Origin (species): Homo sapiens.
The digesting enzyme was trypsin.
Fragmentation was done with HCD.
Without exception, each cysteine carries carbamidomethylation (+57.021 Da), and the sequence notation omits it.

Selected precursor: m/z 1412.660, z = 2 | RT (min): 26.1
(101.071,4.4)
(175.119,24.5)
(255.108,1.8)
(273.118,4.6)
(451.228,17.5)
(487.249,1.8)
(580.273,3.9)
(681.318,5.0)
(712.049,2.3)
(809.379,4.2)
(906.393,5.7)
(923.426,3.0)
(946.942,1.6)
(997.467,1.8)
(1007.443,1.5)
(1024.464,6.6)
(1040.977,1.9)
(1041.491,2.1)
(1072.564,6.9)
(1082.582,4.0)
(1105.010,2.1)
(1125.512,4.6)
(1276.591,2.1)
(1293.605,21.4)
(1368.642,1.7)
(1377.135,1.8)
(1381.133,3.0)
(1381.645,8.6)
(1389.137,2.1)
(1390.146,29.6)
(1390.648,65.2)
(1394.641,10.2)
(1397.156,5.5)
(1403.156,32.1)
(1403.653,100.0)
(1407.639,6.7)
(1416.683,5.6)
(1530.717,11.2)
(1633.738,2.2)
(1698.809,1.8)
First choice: GSQITQQSTNQSRNPATTNQTEFER at M+1
Certainty: high
Modified residues: none | Formula: C113H183N39O46 | Matched intensity: 66% | Organism: Homo sapiens | Measured neutral mass: 2823.305 Da (M+1 peak) | Order taken from the database: G1-Q3, I4-T5, N10-R13, P15-A16, F23-E24
Matched peaks: 101.071 = imm(Q), 175.119 = y1, 255.108 = b3-H2O, 273.118 = b3, 451.228 = y3, 487.249 = b5, 580.273 = y4, 681.318 = y5, 809.379 = y6, 906.393 = y7-NH3, 923.426 = y7, 946.942 = y16^2+, 997.467 = y17^2+, 1007.443 = y8-NH3, 1024.464 = y8, 1040.977 = y18^2+, 1105.010 = y19^2+, 1125.512 = y9, 1293.605 = y11, 1403.156 = prec-H2O^2+, 1403.653 = prec-NH3^2+, 1407.639 = y12, 1416.683 = b13, 1530.717 = b14, 1633.738 = y14-NH3, 1698.809 = b16